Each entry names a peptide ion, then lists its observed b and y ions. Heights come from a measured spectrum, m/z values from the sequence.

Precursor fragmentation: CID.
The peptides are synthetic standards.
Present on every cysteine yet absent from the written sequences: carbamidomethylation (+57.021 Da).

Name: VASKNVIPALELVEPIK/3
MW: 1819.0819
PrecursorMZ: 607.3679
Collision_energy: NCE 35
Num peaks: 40
171.113 1 b2
258.145 2 b3
260.197 5 y2
293.184 1 y5^2+
300.179 4 b6^2+
357.250 28 y3
386.240 2 b4
405.248 8 b8^2+
414.247 8 y7^2+
470.789 14 y8^2+
486.292 71 y4
497.308 43 b10^2+
500.283 8 b5
506.308 13 y9^2+
554.834 95 y10^2+
561.830 38 b11^2+
585.361 100 y5
611.376 11 y11^2+
618.372 37 b12^2+
667.906 92 b13^2+
698.445 44 y6
712.435 82 b7
732.427 41 b14^2+
780.953 22 b15^2+
809.488 24 b8
825.495 19 y15^2+
827.487 34 y7
837.495 36 b16^2+
861.014 6 y16^2+
880.525 11 b9
940.571 8 y8
993.609 6 b10
1011.608 4 y9
1108.661 10 y10
1122.652 4 b11
1221.745 1 y11
1235.736 1 b12
1320.814 1 y12
1334.804 1 b13
1463.847 1 b14

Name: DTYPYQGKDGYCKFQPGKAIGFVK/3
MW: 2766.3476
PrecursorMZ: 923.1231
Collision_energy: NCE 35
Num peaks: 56
282.181 1 y5^2+
380.145 1 b3
381.747 1 y7^2+
393.250 1 y3
450.271 6 y4
458.784 4 y9^2+
477.198 2 b4
477.222 2 b8^2+
563.246 5 b10^2+
563.355 5 y5
596.348 4 y11^2+
634.392 8 y6
640.261 1 b5
644.778 1 b11^2+
660.395 5 y12^2+
724.793 2 b12^2+
740.411 8 y13^2+
762.487 3 y7
768.320 5 b6
788.840 5 b13^2+
819.509 11 y8
821.942 3 y14^2+
825.341 1 b7
850.453 68 y15^2+
862.375 7 b14^2+
907.967 6 y16^2+
916.561 24 y9
926.404 1 b15^2+
953.436 3 b8
972.014 6 y17^2+
974.930 2 b16^2+
1000.525 36 y18^2+
1044.620 7 y10
1064.554 11 y19^2+
1067.489 3 b18^2+
1068.463 17 b9
1103.007 2 b19^2+
1125.485 2 b10
1146.086 15 y20^2+
1159.549 7 b20^2+
1191.688 11 y11
1194.612 100 y21^2+
1261.594 12 b22^2+
1276.144 7 y22^2+
1288.548 4 b11
1311.128 16 b23^2+
1319.783 3 y12
1326.668 1 y23^2+
1448.579 2 b12
1479.814 1 y13
1576.674 3 b13
1699.899 2 y15
1723.742 1 b14
1814.926 1 y16
1851.801 1 b15
2000.042 1 y18

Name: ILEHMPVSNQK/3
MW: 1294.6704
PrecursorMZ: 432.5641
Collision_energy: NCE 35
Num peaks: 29
147.113 3 y1
195.111 1 y3^2+
227.175 14 b2
238.627 1 y4^2+
247.142 3 b4^2+
288.161 1 y5^2+
312.662 5 b5^2+
336.687 34 y6^2+
356.218 1 b3
361.189 9 b6^2+
389.214 3 y3
402.208 8 y7^2+
410.723 14 b7^2+
454.239 1 b8^2+
470.737 7 y8^2+
476.246 27 y4
493.277 10 b4
511.260 2 b9^2+
535.258 100 y9^2+
575.290 7 b10^2+
575.315 7 y5
591.800 63 y10^2+
624.317 13 b5
672.367 22 y6
721.370 1 b6
803.408 3 y7
820.439 1 b7
907.471 1 b8
940.467 1 y8

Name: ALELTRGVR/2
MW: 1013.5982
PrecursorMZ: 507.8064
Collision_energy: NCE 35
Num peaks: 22
175.119 44 y1
185.128 24 b2
244.159 3 y4^2+
274.187 5 y2
294.682 3 y5^2+
314.171 24 b3
331.209 34 y3
342.706 9 b6^2+
351.224 100 y6^2+
415.746 28 y7^2+
420.751 2 b8^2+
427.255 10 b4
472.288 19 y8^2+
487.310 17 y4
528.303 7 b5
588.358 9 y5
684.404 74 b6
701.442 11 y6
741.425 12 b7
830.484 7 y7
840.494 78 b8
943.568 1 y8

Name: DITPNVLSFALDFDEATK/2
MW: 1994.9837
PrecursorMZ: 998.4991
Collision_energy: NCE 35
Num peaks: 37
319.198 2 y3
330.166 1 b3
427.219 2 b4
448.240 4 y4
505.245 1 y9^2+
541.262 2 b5
563.267 3 y5
578.780 1 y10^2+
622.296 4 y11^2+
640.330 13 b6
710.336 9 y6
728.372 20 y13^2+
753.414 8 b7
785.393 2 y14^2+
825.362 20 y7
833.920 100 y15^2+
840.446 7 b8
884.444 39 y16^2+
938.447 15 y8
940.986 3 y17^2+
987.515 5 b9
1009.484 15 y9
1058.552 5 b10
1156.552 12 y10
1171.636 7 b11
1243.584 30 y11
1286.663 3 b12
1356.668 31 y12
1433.731 4 b13
1455.737 2 y13
1548.758 2 b14
1569.780 3 y14
1666.832 12 y15
1677.801 1 b15
1748.838 1 b16
1767.880 1 y16
1849.885 2 b17

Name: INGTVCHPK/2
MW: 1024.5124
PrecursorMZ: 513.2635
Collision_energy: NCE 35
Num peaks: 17
147.113 1 y1
228.134 27 b2
244.166 25 y2
285.156 3 b3
381.224 15 y3
386.203 3 b4
399.700 16 y7^2+
456.721 64 y8^2+
485.272 21 b5
541.255 40 y4
640.324 33 y5
645.302 6 b6
741.371 6 y6
782.361 42 b7
798.393 100 y7
879.414 7 b8
912.436 7 y8

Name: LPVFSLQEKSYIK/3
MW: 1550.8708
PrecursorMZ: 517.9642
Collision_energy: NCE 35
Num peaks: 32
147.113 1 y1
211.144 6 b2
212.134 1 y3^2+
260.197 1 y2
310.213 3 b3
319.697 1 y5^2+
384.219 1 y6^2+
423.260 1 y3
448.248 6 y7^2+
457.281 1 b4
504.790 2 y8^2+
510.292 2 y4
544.313 1 b5
548.306 15 y9^2+
565.316 1 b10^2+
621.840 35 y10^2+
638.387 2 y5
646.848 1 b11^2+
657.397 1 b6
671.374 100 y11^2+
703.390 1 b12^2+
719.901 85 y12^2+
767.430 2 y6
785.456 1 b7
895.488 1 y7
914.498 1 b8
1008.572 1 y8
1042.593 1 b9
1095.604 1 y9
1129.625 1 b10
1242.673 1 y10
1292.688 1 b11

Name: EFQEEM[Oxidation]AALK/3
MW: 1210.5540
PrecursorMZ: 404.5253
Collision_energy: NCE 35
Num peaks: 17
147.113 9 y1
166.121 1 y3^2+
260.197 3 y2
275.157 4 y5^2+
277.118 3 b2
331.234 8 y3
339.678 3 y6^2+
404.199 2 y7^2+
405.177 3 b3
534.219 22 b4
541.763 100 y9^2+
549.307 2 y5
663.262 7 b5
678.349 1 y6
881.335 1 b7
935.450 1 y8
952.372 6 b8

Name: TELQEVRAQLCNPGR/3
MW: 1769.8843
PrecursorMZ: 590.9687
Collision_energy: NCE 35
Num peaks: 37
175.119 1 y1
222.122 1 y4^2+
231.098 11 b2
232.140 1 y2
302.137 1 y5^2+
329.193 2 y3
344.182 4 b3
358.679 1 y6^2+
422.708 1 y7^2+
428.730 2 b7^2+
443.236 3 y4
458.227 1 y8^2+
464.248 1 b8^2+
472.240 4 b4
528.278 6 b9^2+
536.277 17 y9^2+
584.820 1 b10^2+
585.812 8 y10^2+
601.283 2 b5
603.267 7 y5
650.333 30 y11^2+
664.835 2 b11^2+
700.351 3 b6
714.362 46 y12^2+
716.351 6 y6
721.856 3 b12^2+
770.904 100 y13^2+
798.894 1 b14^2+
835.426 2 y14^2+
844.409 1 y7
856.452 1 b7
915.447 2 y8
927.489 1 b8
1055.548 1 b9
1168.632 1 b10
1170.616 1 y10
1328.663 1 b11

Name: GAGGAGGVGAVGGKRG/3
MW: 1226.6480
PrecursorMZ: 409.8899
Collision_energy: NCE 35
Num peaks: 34
129.066 2 b2
180.621 1 y3^2+
186.087 1 b3
209.132 1 y4^2+
232.140 1 y2
237.643 1 y5^2+
243.109 1 b4
287.177 1 y6^2+
314.146 6 b5
322.696 1 y7^2+
351.206 1 y8^2+
360.235 1 y3
371.167 1 b6
400.741 1 y9^2+
417.257 1 y4
428.189 1 b7
429.251 3 y10^2+
457.762 20 y11^2+
474.278 4 y5
493.281 9 y12^2+
498.765 1 b14^2+
521.791 6 y13^2+
527.257 1 b8
550.302 100 y14^2+
573.347 1 y6
584.279 1 b9
585.821 1 y15^2+
644.384 1 y7
655.316 1 b10
701.405 1 y8
754.384 1 b11
800.474 1 y9
811.406 1 b12
868.427 1 b13

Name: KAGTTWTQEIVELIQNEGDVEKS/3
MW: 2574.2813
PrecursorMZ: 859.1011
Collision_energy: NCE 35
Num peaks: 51
257.161 1 b3
289.145 1 y5^2+
323.171 1 b6^2+
358.208 1 b4
363.187 5 y3
382.177 1 y7^2+
439.199 1 y8^2+
459.256 1 b5
462.256 3 y4
502.246 2 b9^2+
503.228 1 y9^2+
559.770 2 y10^2+
577.283 4 y5
608.322 3 b11^2+
616.312 8 y11^2+
634.304 6 y6
645.336 3 b6
672.843 7 b12^2+
729.385 21 b13^2+
730.367 6 y13^2+
746.383 7 b7
763.347 8 y7
785.927 32 b14^2+
786.909 12 y14^2+
849.957 19 b15^2+
874.442 1 b8
877.390 9 y8
906.978 8 b16^2+
915.460 2 y16^2+
971.499 19 b17^2+
1000.010 5 b18^2+
1003.484 3 b9
1005.448 9 y9
1057.524 20 b19^2+
1107.058 30 b20^2+
1109.547 5 y19^2+
1116.568 4 b10
1118.532 6 y10
1171.579 100 b21^2+
1188.582 1 y21^2+
1215.637 5 b11
1231.616 7 y11
1235.627 1 b22^2+
1344.679 3 b12
1360.659 1 y12
1457.763 3 b13
1459.728 1 y13
1570.848 2 b14
1572.812 1 y14
1698.906 1 b15
1812.949 1 b16